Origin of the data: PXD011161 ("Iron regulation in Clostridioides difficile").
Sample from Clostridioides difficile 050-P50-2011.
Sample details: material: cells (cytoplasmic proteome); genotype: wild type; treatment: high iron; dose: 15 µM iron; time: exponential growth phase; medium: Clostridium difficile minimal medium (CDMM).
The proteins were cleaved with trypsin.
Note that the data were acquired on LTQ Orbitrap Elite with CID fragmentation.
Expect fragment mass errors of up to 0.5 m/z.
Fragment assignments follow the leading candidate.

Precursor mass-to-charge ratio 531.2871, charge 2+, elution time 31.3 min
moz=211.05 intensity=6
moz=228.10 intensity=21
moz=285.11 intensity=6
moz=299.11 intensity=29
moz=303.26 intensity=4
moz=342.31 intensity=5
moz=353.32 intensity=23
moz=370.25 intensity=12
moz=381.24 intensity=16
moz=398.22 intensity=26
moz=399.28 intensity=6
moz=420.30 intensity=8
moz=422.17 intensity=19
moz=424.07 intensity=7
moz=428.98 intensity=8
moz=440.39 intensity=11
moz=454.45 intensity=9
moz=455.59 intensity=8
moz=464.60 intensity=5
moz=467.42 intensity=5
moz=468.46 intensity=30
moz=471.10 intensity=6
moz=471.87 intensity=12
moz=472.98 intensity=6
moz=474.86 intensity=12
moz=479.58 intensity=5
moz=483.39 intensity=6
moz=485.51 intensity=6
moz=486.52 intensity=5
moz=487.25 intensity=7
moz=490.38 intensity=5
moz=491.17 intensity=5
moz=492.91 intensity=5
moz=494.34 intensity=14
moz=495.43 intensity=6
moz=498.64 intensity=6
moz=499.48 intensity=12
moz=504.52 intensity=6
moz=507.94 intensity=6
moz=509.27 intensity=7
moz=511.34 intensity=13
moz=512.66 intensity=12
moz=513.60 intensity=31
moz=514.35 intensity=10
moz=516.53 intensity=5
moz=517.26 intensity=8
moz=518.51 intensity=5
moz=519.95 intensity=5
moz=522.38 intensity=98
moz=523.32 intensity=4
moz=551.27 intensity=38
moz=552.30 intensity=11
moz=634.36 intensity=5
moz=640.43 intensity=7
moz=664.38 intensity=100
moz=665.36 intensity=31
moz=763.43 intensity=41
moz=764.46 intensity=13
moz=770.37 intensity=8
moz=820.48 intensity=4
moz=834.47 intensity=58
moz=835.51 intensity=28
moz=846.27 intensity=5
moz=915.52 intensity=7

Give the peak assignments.
211.05: b2-NH3
228.10: b2
299.11: b3
370.25: a4
381.24: b4-NH3
398.22: b4
399.28: b4 13C
422.17: y3
474.86: y8^2+
483.39: a5
494.34: b5-NH3
495.43: b5-NH3 13C
511.34: b5
522.38: parent-H2O^2+
551.27: y4
552.30: y4 13C
640.43: b6
664.38: y5
665.36: y5 13C
763.43: y6
764.46: y6 13C
834.47: y7
835.51: y7 13C
915.52: b8

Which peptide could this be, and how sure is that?
  LNAVLEQM(+15.99)K (almost certain)

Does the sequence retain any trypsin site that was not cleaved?
None were missed.

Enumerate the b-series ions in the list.
b2, b3, b4, b5, b6 and b8.

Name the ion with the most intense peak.
The ion at m/z 664.38 is y5, corresponding to the last 5 residues (LEQMK), charge 1+.